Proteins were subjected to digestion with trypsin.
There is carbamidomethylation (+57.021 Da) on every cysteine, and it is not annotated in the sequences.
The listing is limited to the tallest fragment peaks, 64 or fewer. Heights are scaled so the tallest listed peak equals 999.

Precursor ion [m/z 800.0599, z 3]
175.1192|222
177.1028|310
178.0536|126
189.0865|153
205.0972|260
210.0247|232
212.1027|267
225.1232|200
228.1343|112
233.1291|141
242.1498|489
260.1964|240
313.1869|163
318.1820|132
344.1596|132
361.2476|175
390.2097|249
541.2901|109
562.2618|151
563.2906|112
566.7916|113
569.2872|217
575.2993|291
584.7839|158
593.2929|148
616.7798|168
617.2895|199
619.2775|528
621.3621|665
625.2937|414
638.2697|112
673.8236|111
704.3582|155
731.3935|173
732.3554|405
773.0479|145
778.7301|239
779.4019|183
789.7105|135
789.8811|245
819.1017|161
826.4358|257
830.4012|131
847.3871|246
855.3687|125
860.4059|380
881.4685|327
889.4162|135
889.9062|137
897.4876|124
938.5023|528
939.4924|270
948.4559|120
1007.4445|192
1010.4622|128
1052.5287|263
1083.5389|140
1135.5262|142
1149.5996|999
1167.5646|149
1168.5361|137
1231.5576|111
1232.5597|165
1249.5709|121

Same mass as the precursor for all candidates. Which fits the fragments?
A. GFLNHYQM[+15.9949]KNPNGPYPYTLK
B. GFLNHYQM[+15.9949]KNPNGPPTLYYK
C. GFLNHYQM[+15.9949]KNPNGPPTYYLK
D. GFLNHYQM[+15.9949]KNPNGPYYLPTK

Option A.

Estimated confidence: 99%
Peaks accounted for: {"1149.5996": "y10", "621.3621": "y5", "938.5023": "y8", "625.2937": "b10++", "732.3554": "b6", "860.4059": "b7", "881.4685": "y7", "177.1028": "a2", "575.2993": "y10++", "212.1027": "int(NP)", "1052.5287": "y9", "205.0972": "b2", "260.1964": "y2", "778.7301": "precursor-CH4SO+++", "569.2872": "b5", "1007.4445": "b8", "361.2476": "y3", "616.7798": "b10-NH3++", "1232.5597": "b10-NH3", "704.3582": "a6", "1135.5262": "b9", "889.4162": "b15++", "318.1820": "b3", "1010.4622": "b17-H2O++", "1249.5709": "b10", "566.7916": "y10-NH3++", "228.1343": "int(LN)", "673.8236": "b11++", "1231.5576": "b10-H2O", "541.2901": "a5"}